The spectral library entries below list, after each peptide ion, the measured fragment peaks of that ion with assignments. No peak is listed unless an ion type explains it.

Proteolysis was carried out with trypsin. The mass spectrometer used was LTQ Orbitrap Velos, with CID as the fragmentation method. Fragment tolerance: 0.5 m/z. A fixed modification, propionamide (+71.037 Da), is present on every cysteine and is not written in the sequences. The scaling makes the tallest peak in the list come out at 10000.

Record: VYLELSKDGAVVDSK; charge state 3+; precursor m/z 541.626
[234.1:311] = y2, [235.1:760] = a2,
[263.1:723] = b2, [376.2:232] = b3,
[448.3:838] = y4, [449.4:133] = y4 isotope,
[505.3:290] = b4, [547.3:227] = y5,
[560.0:1042] = y11²⁺, [588.5:740] = b11²⁺,
[624.5:2015] = y12²⁺, [638.1:213] = b12²⁺,
[672.1:1094] = y13-H2O²⁺, [681.1:10000] = y13²⁺,
[695.5:507] = b13²⁺, [762.7:1335] = y14²⁺,
[790.4:216] = y8, [1076.6:317] = b10,
[1077.6:131] = b10 isotope
Match confidence: 0.99

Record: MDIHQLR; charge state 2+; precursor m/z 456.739
[175.1:519] = y1, [247.1:1111] = b2,
[277.2:2360] = y4²⁺, [288.2:896] = y2,
[333.8:10000] = y5²⁺, [360.2:796] = b3,
[391.3:2261] = y6²⁺, [398.2:1227] = y3-H2O,
[416.3:3811] = y3, [417.3:734] = y3 isotope,
[447.9:5859] = precursor-H2O²⁺, [469.2:456] = a4,
[497.3:912] = b4, [553.3:4858] = y4,
[554.3:881] = y4 isotope, [625.3:596] = b5,
[666.4:1581] = y5, [667.4:310] = y5 isotope,
[738.4:726] = b6, [781.5:1295] = y6,
[782.5:401] = y6 isotope
Match confidence: 0.99